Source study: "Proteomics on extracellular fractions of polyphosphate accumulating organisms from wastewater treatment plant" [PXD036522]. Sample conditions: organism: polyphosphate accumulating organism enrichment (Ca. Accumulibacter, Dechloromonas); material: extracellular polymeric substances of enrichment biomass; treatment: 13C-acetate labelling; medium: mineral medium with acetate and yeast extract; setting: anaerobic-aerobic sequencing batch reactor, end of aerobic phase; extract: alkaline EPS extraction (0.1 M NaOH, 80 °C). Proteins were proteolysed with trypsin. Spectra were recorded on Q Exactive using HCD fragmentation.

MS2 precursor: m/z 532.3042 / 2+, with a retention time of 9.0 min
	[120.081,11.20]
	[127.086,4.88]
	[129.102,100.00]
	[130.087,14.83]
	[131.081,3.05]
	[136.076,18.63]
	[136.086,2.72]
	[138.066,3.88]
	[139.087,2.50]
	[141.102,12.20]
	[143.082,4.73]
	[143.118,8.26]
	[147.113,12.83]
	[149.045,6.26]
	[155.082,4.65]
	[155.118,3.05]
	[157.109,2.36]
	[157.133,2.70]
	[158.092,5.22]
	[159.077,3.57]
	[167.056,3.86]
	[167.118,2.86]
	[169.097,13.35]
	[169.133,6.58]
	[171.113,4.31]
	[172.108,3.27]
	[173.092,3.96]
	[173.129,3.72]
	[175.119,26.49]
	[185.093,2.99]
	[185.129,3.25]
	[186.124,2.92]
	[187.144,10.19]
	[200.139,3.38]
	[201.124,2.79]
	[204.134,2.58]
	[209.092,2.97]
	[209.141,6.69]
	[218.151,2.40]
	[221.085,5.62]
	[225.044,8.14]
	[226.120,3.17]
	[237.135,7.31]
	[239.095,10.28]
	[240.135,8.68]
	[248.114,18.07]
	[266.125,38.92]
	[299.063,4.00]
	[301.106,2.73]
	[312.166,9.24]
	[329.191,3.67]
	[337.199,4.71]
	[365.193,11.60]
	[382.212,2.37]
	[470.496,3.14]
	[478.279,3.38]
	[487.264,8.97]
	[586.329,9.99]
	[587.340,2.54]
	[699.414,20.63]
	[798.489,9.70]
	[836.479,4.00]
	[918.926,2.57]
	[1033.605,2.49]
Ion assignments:
175.119 y1 +R
329.191 y3 +PG
487.264 y5 +GT
586.329 y6 +V
699.414 y7 +I
798.489 y8 +V
266.125 b3 +GAH
365.193 b4 +V
478.279 b5 +I
157.109 y1-H2O
158.092 y1-NH3
312.166 y3-NH3
248.114 b3-H2O
337.199 a4
Rank 1: GAHVIVGTPGR
Probability correct: 99%
Other possibilities: none
Chemical formula: C46H78N16O13 | Share of listed intensity explained: 32% | Backbone bonds with an ion: 6 of 10 | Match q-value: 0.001 | Order taken from the database: G1-H3, G7-T8, P9-G10